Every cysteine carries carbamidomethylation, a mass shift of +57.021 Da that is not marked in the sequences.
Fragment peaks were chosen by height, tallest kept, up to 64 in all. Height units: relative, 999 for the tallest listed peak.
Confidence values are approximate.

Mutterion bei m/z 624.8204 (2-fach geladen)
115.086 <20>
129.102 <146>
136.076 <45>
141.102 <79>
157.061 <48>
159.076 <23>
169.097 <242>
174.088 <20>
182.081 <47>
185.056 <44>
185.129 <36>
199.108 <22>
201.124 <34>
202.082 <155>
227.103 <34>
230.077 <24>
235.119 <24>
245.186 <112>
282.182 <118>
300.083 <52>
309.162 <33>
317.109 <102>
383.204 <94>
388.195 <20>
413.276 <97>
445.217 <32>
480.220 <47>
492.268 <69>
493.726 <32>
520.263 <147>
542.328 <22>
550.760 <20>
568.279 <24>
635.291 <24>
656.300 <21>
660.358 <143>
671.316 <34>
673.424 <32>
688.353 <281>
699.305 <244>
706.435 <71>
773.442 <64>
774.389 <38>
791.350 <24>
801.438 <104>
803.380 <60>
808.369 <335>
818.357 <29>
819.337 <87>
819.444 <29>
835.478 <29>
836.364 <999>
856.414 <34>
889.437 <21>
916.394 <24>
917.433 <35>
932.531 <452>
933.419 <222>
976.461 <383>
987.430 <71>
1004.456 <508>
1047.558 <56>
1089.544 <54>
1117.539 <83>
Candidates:
#1 SNDPERHPALL (confidence 0.99)
Theoretical neutral mass: 1247.6258 Da | Precursor mass error: +0.3 ppm | Intensity explained: 81% | Bond coverage: 9 of 10 | Neutral mass: 1247.626 Da | Order not shown by the fragments: S1-N2
Annotation: 141.102 (internal-PA-28), 169.097 (internal-PA), 174.088 (a2), 185.056 (b2-17), 185.129 (internal-AL), 199.108 (internal-PE-28), 202.082 (b2), 227.103 (internal-PE), 230.077 (internal-ND), 235.119 (internal-HP), 245.186 (y2), 282.182 (internal-PAL), 300.083 (b3-17), 317.109 (b3), 383.204 (internal-PER), 413.276 (y4), 493.726 (b9-18^2), 520.263 (internal-PERH), 550.760 (b10-17^2), 671.316 (a6), 688.353 (internal-PERHPA), 699.305 (b6), 706.435 (y6), 808.369 (a7), 818.357 (b7-18), 819.337 (b7-17), 835.478 (y7), 836.364 (b7), 916.394 (b8-17), 932.531 (y8), 933.419 (b8), 976.461 (a9), 987.430 (b9-17), 1004.456 (b9), 1047.558 (y9), 1089.544 (a10), 1117.539 (b10)

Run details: Taxon: Caenorhabditis elegans. The sample: strain: syp-4::ha(ie29); gfp::cosa-1(meIs8); genotype: HA-tagged SYP-4, GFP-tagged COSA-1; material: meiotic nuclei from germline; time: young adult (48 hours after L1); medium: peptone-enriched nematode growth medium with E. coli OP50; treatment: bait: anti-HA antibody (SYP-4::HA); extract: anti-HA immunoprecipitation, in-gel digestion. Enzymatic digestion was performed using chymotrypsin.